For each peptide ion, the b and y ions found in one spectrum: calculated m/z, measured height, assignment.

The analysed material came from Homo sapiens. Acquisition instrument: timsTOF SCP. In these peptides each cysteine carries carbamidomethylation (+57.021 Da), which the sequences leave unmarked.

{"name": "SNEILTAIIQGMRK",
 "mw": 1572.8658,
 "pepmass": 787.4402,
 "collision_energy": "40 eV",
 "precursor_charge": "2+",
 "ms2": {"331.125": [64, "b3"], "444.209": [100, "b4"], "491.276": [46, "y4"], "557.293": [58, "b5"], "619.334": [81, "y5"], "658.341": [30, "b6"], "729.378": [55, "b7"], "732.419": [37, "y6"], "845.503": [26, "y7"], "916.540": [46, "y8"], "955.546": [29, "b9"], "1017.587": [44, "y9"], "1130.671": [30, "y10"], "1243.755": [14, "y11"]}}

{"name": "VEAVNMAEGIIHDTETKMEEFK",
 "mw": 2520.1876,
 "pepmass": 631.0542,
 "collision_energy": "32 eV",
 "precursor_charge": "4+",
 "ms2": {"300.155": [61, "b3"], "513.267": [84, "b5"], "552.266": [70, "y4"], "754.359": [100, "y12 2+"], "810.901": [66, "y13 2+"], "811.402": [95, "y6"], "839.411": [89, "y14 2+"], "903.933": [71, "y15 2+"], "939.451": [83, "y16 2+"], "1147.046": [76, "y20 2+"]}}

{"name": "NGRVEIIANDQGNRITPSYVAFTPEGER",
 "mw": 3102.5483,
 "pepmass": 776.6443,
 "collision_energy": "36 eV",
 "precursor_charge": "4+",
 "ms2": {"294.143": [44, "y5 2+"], "328.173": [38, "b3"], "335.188": [53, "b6 2+"], "361.183": [36, "y3"], "391.730": [49, "b7 2+"], "427.241": [52, "b4"], "484.270": [72, "b9 2+"], "490.226": [19, "y4"], "503.254": [41, "y9 2+"], "556.284": [23, "b5"], "587.278": [58, "y5"], "634.323": [30, "b12 2+"], "669.368": [74, "b6"], "688.326": [40, "y6"], "691.345": [24, "b13 2+"], "782.452": [53, "b7"], "825.937": [53, "b15 2+"], "835.394": [49, "y7"], "853.489": [26, "b8"], "876.461": [84, "b16 2+"], "906.432": [58, "y8"], "967.532": [14, "b9"], "968.503": [37, "b18 2+"], "1005.500": [23, "y9"], "1050.035": [100, "b19 2+"], "1069.019": [34, "y19 2+"], "1099.569": [45, "b20 2+"], "1135.088": [44, "b21 2+"], "1210.617": [43, "b11"], "1352.648": [33, "y12"]}}

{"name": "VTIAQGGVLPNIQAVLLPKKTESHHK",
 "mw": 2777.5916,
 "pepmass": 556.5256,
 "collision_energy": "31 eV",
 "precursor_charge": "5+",
 "ms2": {"284.172": [61, "y2"], "314.207": [45, "b3"], "385.245": [49, "b4"], "508.263": [54, "y4"], "513.303": [56, "b5"], "546.301": [100, "y9 2+"], "602.844": [87, "y10 2+"], "627.346": [61, "b7"], "659.385": [51, "y11 2+"], "708.920": [74, "y12 2+"], "726.414": [37, "b8"], "738.353": [36, "y6"], "744.438": [82, "y13 2+"], "839.499": [72, "b9"], "866.448": [32, "y7"], "922.031": [58, "y16 2+"], "1091.596": [43, "y9"]}}

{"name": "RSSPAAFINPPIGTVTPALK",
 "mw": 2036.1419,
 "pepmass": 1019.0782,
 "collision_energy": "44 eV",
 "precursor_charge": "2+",
 "ms2": {"428.287": [100, "y4"], "570.299": [58, "b6"], "830.452": [89, "b8"], "944.495": [53, "b9"], "1093.662": [50, "y11"]}}

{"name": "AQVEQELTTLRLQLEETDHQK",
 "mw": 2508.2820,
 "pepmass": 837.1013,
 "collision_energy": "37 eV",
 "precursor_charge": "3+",
 "ms2": {"299.171": [41, "b3"], "412.230": [63, "y3"], "428.214": [40, "b4"], "556.273": [43, "b5"], "628.305": [39, "y5"], "685.315": [51, "b6"], "698.863": [62, "y11 2+"], "755.915": [57, "b13 2+"], "798.399": [49, "b7"], "812.457": [6, "b14 2+"], "856.452": [16, "y14 2+"], "886.390": [66, "y7"], "912.994": [78, "y15 2+"], "977.516": [100, "y16 2+"], "992.023": [41, "b17 2+"], "999.474": [33, "y8"], "1000.495": [11, "b9"], "1041.545": [21, "y17 2+"], "1106.066": [26, "y18 2+"], "1118.066": [21, "b19 2+"], "1155.600": [63, "y19 2+"]}}

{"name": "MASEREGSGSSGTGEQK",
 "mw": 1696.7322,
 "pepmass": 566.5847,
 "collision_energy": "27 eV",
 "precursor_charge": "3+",
 "ms2": {"290.117": [52, "b3"], "461.235": [30, "y4"], "496.709": [49, "b10 2+"], "562.283": [79, "y5"], "619.305": [59, "y6"], "704.819": [64, "y14 2+"], "706.337": [27, "y7"], "748.335": [50, "y15 2+"], "761.325": [54, "b7"], "783.853": [100, "y16 2+"], "850.390": [39, "y9"], "992.410": [31, "b10"]}}

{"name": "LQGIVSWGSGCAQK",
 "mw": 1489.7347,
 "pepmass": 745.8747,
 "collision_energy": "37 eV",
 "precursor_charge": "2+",
 "ms2": {"242.150": [20, "b2"], "275.171": [3, "y2"], "299.171": [75, "b3"], "346.208": [13, "y3"], "412.255": [63, "b4"], "506.239": [7, "y4"], "511.324": [39, "b5"], "563.261": [16, "y5"], "598.356": [10, "b6"], "650.293": [24, "y6"], "707.314": [100, "y7"], "784.435": [7, "b7"], "841.457": [5, "b8"], "893.393": [50, "y8"], "928.489": [10, "b9"], "980.425": [94, "y9"], "985.510": [3, "b10"], "1079.494": [76, "y10"], "1145.541": [4, "b11"], "1192.578": [4, "y11"], "1216.578": [1, "b12"], "1249.599": [26, "y12"], "1344.636": [1, "b13"], "1377.658": [1, "y13"]}}